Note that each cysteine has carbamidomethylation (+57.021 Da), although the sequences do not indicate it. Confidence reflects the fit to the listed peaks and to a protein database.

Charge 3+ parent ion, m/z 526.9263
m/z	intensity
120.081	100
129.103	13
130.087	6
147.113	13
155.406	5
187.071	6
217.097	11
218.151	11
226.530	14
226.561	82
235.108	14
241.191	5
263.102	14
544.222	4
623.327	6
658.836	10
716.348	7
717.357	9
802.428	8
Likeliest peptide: FDAGEEKNDLELAK
Probability: 90%
Modified residues: none
Molecular formula: C68H107N17O26
Intensity explained: 62%
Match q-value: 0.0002
Observed mass: 1577.757 Da
Residues the ladder does not order: G4-K7, N8-L12
Annotated peaks: imm(F) = 120.081 | a2 = 235.108 | b2 = 263.102 | y1-H2O = 129.103 | y1 = 147.113 | y2 = 218.151 | y12 2+ = 658.836 | y7 = 802.428 | y13 2+ = 716.348 | DA internal = 187.071 | y11 2+ = 623.327 | y1-NH3 = 130.087

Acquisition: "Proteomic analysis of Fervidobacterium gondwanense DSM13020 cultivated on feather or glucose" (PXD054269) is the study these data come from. The sample derives from Fervidobacterium gondwanense DSM 13020. Conditions of this sample: strain: DSM 13020; genome: CP126501. Digested with trypsin. Note that the instrument was Orbitrap Exploris 480.